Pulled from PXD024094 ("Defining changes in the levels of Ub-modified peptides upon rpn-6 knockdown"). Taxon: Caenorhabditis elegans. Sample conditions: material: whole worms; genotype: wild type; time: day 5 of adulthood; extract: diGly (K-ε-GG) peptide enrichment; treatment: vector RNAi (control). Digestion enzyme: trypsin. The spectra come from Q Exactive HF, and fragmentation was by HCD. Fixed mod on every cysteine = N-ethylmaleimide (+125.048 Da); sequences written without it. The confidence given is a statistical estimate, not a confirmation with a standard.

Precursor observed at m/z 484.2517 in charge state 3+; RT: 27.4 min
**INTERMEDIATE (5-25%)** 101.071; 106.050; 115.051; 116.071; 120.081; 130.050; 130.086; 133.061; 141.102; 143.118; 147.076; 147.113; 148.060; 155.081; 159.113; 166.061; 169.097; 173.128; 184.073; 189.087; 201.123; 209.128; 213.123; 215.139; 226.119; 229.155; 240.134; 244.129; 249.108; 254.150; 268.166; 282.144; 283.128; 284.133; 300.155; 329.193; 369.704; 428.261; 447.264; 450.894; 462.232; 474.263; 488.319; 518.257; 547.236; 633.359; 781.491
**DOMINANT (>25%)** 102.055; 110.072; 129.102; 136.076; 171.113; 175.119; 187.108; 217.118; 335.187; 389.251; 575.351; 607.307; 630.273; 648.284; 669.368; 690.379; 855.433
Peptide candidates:
- DKTSDTLDSVK(gg)K (firm, 99%)
Formula: C59H103N17O25
Mass error: +1.5 ppm
Intensity explained: 25%
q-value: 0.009
Organism: Caenorhabditis elegans
Peak annotations: 147.113 (y1), 389.251 (y2), 488.319 (y3), 575.351 (y4), 690.379 (y5), 244.129 (b2), 547.236 (b5), 648.284 (b6), 129.102 (y1-H2O), 130.086 (y1-NH3), 226.119 (b2-H2O), 630.273 (b6-H2O)